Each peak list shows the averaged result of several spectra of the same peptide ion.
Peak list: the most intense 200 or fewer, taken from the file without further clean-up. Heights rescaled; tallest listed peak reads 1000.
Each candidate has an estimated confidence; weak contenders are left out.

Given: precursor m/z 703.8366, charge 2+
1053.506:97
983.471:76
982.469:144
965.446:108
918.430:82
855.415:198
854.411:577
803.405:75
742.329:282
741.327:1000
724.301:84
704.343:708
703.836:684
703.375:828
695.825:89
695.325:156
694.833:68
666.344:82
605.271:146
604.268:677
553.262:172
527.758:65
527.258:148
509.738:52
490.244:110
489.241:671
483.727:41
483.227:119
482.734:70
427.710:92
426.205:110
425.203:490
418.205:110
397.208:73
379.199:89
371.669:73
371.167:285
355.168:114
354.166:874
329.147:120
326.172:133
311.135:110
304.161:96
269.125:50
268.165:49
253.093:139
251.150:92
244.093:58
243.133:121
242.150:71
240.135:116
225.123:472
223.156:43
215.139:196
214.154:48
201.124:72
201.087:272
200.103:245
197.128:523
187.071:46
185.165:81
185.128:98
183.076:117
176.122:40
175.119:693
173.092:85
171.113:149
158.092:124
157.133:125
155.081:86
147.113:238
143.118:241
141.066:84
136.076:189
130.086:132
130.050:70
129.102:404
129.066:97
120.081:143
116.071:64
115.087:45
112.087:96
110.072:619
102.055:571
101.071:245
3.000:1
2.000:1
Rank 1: Q(pyro)LEAQLHDANER - 99%
Modified residues: cyclisation to pyroglutamate on Q1
Formula: C58H91N19O22
Calculated mass: 1405.6586 Da
From protein: Probable ATP-binding protein YheS (yheS, P63389)
Position in protein: 93-104
Organism: Escherichia coli
Order not fixed by the main ion series: Q1-L2
Labelled peaks: 101.07 immonium Q; 102.06 immonium E; 110.07 immonium H; 112.09 immonium R-NH3; 158.09 y1-NH3; 173.09 internal EA-CO; 175.12 y1; 176.12 y1 13C; 183.08 internal EA-H2O; 187.07 internal DA; 197.13 a2; 200.10 internal AQ; 201.09 internal EA; 214.15 internal QL-CO; 215.14 internal LE-CO; 223.16 internal LH-CO; 225.12 b2; 242.15 internal QL; 243.13 internal LE; 244.09 internal NE; 251.15 internal LH; 253.09 internal HD; 304.16 y2; 311.14 internal EAQ-H2O; 326.17 a3; 329.15 internal EAQ; 354.17 b3; 355.17 b3 13C; 371.17 y6²⁺; 371.67 y6²⁺ 13C; 397.21 a4; 418.21 y3; 425.20 b4; 426.21 b4 13C; 427.71 y7²⁺; 482.73 y8-H2O²⁺; 483.23 y8-NH3²⁺; 483.73 y8-NH3²⁺ 13C; 489.24 y4; 490.24 y4 13C; 527.26 y9²⁺; 527.76 y9²⁺ 13C; 553.26 b5; 604.27 y5; 605.27 y5 13C; 666.34 b6; 694.83 precursor-H2O²⁺; 695.33 precursor-NH3²⁺; 695.83 precursor-NH3²⁺ 13C; 703.84 precursor²⁺; 704.34 precursor²⁺ 13C; 724.30 y6-NH3; 741.33 y6; 742.33 y6 13C; 803.41 b7; 854.41 y7; 855.42 y7 13C; 918.43 b8; 965.45 y8-NH3; 982.47 y8; 983.47 y8 13C; 1053.51 y9

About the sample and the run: Sampled organism(s): Escherichia coli. Fragmentation mode: HCD.